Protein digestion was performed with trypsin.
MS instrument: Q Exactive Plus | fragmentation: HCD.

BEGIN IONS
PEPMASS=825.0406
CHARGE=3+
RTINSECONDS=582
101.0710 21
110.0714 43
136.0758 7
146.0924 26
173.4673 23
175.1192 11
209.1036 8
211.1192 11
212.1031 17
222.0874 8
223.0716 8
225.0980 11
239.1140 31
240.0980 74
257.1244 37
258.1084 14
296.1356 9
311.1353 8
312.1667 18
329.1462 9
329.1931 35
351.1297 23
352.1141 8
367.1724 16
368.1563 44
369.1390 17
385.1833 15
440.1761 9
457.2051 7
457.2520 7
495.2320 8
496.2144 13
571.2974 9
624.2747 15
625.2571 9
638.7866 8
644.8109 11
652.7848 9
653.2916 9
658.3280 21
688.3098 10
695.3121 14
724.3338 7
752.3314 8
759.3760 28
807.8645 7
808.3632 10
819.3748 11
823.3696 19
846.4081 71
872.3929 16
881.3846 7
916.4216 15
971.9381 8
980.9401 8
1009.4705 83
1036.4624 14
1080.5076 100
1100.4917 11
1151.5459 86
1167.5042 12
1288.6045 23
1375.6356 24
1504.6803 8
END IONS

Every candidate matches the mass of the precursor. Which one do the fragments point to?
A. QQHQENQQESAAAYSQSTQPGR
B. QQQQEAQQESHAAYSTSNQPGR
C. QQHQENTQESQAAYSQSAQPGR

Option B.

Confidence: confident, 99%
Fragment assignments:
175.1192  y1
329.1931  y3
457.2520  y4
571.2974  y5
658.3280  y6
759.3760  y7
846.4081  y8
1009.4705  y9
1080.5076  y10
1151.5459  y11
1288.6045  y12
644.8109  y12^2
1375.6356  y13
1504.6803  y14
916.4216  y17^2
980.9401  y18^2
257.1244  b2
385.1833  b3
312.1667  y3-NH3
807.8645  y15-H2O^2
808.3632  y15-NH3^2
872.3929  y16-NH3^2
971.9381  y18-H2O^2
1036.4624  y19-NH3^2
1100.4917  y20-NH3^2
239.1140  b2-H2O
240.0980  b2-NH3
367.1724  b3-H2O
368.1563  b3-NH3
495.2320  b4-H2O
496.2144  b4-NH3
624.2747  b5-H2O
625.2571  b5-NH3
695.3121  b6-H2O
823.3696  b7-H2O
1167.5042  b10-H2O
652.7848  b11-H2O^2
101.0710  a1
209.1036  int. HA
225.0980  int. SH
258.1084  int. QE
296.1356  int. SHA
311.1353  int. QEA-H2O
329.1462  int. QEA
457.2051  int. QQEA
110.0714  immonium H
136.0758  immonium Y
653.2916  b11-H2O^2 M+1